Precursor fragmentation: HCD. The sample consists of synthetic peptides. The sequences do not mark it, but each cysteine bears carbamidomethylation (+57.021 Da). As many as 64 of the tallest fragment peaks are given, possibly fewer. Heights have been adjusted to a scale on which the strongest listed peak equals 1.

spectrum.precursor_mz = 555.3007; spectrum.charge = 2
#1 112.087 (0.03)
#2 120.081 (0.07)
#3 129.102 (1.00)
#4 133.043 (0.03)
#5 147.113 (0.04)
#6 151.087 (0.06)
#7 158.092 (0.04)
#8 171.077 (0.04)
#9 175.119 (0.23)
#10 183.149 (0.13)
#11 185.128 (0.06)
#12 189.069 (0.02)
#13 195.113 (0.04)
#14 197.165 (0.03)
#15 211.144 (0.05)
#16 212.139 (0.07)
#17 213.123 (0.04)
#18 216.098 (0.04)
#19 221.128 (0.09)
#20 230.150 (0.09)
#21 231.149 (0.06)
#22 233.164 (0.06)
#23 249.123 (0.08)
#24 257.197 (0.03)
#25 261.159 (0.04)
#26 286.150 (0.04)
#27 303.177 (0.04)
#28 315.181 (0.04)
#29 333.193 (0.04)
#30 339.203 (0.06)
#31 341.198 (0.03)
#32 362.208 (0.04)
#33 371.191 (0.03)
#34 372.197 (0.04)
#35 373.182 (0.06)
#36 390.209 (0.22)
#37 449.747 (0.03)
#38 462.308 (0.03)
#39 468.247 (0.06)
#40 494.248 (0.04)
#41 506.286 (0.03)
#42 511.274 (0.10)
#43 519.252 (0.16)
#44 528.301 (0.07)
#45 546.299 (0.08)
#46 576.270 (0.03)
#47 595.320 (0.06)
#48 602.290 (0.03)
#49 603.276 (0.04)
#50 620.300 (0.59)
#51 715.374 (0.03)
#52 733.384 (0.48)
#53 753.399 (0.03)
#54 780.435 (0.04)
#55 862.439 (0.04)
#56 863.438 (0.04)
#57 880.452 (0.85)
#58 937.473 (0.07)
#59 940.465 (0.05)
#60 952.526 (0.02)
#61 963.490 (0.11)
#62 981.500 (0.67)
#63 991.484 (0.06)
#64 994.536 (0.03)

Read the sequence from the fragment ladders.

The uncharged mass of the precursor at m/z 555.3007 (2+) is 1108.587 Da.

We read the y series from the C-terminus, starting from water plus a proton (19.018):
y1 175.119: +156.101 = R
y2 303.177: +128.058 = Q
y3 390.209: +87.032 = S
y4 519.252: +129.043 = E
y5 620.300: +101.048 = T
y6 733.384: +113.084 = L/I
y7 880.452: +147.068 = F
y8 981.500: +101.048 = T
Last y ion to MH+: 128.09 = K

Matched peptide: KTFLTESQR. Calculated mass: 1108.588 Da. The ladders do not distinguish L from I.

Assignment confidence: confident
Peak assignments:
112.087 → imm. R-NH3
120.081 → imm. F
158.092 → y1-NH3
175.119 → y1
212.139 → b2-H2O
213.123 → b2-NH3
216.098 → SQ internal
221.128 → TF-CO internal
230.150 → b2
233.164 → FL-CO internal
249.123 → TF internal
261.159 → FL internal
286.150 → y2-NH3
303.177 → y2
362.208 → TFL internal
372.197 → y3-H2O
373.182 → y3-NH3
390.209 → y3
468.247 → b8^2
519.252 → y4
546.299 → precursor-H2O^2
602.290 → y5-H2O
603.276 → y5-NH3
620.300 → y5
715.374 → y6-H2O
733.384 → y6
862.439 → y7-H2O
880.452 → y7
963.490 → y8-H2O
981.500 → y8